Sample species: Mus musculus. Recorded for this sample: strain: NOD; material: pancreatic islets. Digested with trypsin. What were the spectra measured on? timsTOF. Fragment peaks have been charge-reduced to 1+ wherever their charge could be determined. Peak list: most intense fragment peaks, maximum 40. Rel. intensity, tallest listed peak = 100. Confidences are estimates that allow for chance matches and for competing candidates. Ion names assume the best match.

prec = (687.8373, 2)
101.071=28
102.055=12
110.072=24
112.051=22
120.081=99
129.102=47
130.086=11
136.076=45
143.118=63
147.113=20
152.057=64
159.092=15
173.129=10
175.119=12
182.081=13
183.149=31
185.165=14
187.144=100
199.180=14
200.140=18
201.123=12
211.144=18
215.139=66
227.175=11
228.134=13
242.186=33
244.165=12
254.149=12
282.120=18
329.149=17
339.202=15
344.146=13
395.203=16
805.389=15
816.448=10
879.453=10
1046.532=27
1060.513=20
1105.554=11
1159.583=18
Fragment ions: [(182.08, "y(1)"), (329.15, "y(2)"), (282.12, "b(3)"), (395.20, "b(4)"), (805.39, "b(8)"), (1046.53, "b(10)"), (339.20, "PLQ internal"), (101.07, "imm. Q"), (102.06, "imm. E"), (110.07, "imm. H"), (120.08, "imm. F"), (136.08, "imm. Y")]
Interpretation: GSHIPESPLQFY
Reliability: 0.70